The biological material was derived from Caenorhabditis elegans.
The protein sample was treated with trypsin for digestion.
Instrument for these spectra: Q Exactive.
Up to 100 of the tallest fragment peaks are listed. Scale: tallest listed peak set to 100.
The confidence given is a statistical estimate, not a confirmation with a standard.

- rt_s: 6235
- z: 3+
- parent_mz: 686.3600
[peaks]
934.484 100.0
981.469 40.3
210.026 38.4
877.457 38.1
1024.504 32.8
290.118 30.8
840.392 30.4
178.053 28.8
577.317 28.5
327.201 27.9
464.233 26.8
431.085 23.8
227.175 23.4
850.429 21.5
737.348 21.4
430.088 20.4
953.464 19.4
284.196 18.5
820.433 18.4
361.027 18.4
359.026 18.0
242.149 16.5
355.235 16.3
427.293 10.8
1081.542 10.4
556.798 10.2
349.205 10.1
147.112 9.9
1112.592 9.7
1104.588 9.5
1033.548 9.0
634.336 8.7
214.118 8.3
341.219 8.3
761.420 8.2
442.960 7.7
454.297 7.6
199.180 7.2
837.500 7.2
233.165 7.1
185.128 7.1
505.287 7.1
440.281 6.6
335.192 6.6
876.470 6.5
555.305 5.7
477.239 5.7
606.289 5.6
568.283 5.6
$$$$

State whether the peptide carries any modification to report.
Nope.

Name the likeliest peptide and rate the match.
SKQFDSFIAVGGGSVIDTTK
Estimated confidence: 99%

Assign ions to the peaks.
147.11 (y1), 214.12 (internal VGG), 284.20 (internal IAV), 341.22 (internal IAVG), 349.21 (y3), 464.23 (y4), 477.24 (b8^2), 577.32 (y5), 606.29 (b5), 820.43 (y8), 840.39 (b7), 877.46 (y9), 934.48 (y10), 953.46 (b8), 1024.50 (b9), 1033.55 (y11), 1104.59 (y12)

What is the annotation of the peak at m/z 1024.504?
The signal at m/z 1024.504 corresponds to b9, namely the first 9 residues (SKQFDSFIA), charge 1+.

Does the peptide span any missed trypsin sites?
Missed cleavages: 1; C-terminal to K2.

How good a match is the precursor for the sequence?
The calculated m/z comes out at 686.3565, for an error of +5.1 ppm.